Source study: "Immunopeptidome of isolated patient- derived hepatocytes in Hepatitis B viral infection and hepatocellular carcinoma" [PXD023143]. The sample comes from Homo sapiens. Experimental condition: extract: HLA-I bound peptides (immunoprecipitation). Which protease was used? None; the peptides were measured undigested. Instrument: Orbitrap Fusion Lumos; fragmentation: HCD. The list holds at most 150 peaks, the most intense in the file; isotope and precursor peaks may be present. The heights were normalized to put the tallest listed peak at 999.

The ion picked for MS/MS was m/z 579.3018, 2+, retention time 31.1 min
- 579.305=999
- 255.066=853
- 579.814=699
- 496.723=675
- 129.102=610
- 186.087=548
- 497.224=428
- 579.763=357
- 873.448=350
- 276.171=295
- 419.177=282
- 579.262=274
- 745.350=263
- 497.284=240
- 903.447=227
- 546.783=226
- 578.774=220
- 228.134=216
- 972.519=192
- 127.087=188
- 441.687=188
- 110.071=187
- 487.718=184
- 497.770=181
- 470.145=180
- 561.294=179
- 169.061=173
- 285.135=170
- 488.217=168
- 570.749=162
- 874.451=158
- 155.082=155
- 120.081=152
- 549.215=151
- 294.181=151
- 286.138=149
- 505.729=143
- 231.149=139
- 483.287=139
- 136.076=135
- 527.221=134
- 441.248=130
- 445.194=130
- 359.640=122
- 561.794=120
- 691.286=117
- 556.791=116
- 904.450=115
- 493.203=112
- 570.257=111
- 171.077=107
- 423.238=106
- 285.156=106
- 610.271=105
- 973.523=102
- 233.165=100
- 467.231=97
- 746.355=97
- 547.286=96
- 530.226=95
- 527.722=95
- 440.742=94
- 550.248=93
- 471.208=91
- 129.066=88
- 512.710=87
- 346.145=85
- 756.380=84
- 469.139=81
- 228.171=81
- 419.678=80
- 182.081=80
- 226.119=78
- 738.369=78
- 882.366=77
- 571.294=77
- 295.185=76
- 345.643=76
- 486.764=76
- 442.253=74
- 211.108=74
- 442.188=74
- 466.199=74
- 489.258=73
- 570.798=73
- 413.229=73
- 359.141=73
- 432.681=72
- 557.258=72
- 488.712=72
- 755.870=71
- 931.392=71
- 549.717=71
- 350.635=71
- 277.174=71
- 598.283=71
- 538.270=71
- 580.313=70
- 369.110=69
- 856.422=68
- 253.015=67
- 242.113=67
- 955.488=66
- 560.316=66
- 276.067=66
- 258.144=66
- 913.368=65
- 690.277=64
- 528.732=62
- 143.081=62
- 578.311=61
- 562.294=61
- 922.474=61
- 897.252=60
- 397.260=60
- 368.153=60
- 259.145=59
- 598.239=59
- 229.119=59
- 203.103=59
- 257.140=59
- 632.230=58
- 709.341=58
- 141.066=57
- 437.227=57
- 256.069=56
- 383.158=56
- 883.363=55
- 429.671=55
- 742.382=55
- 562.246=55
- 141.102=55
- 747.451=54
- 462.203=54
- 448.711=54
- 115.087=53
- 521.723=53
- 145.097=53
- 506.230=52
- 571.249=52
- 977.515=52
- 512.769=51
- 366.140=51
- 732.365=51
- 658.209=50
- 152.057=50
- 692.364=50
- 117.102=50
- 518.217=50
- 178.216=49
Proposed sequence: GQVKFKSSNY
ID confidence: confident
PTMs: none | Chemical formula: C52H80N14O16 | Precursor error: +1.2 ppm | Bond coverage: 6 of 9 | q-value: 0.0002 | Species: Homo sapiens | Precursor neutral mass: 1156.589 Da | Order not shown by the fragments: G1-Q2, K6-S7, S8-N9
Explained peaks:
ion	m/z
y1	182.08
y3	383.16
y5	598.28
y6	745.35
y7	873.45
y7^2	437.23
y8	972.52
y8^2	486.76
b2	186.09
b3	285.16
b5	560.32
y7-NH3	856.42
y8-NH3	955.49
b2-NH3	169.06
p^2	579.31
F immonium	120.08
Y immonium	136.08
y6 13C	746.36
y7 13C	874.45
y8 13C	973.52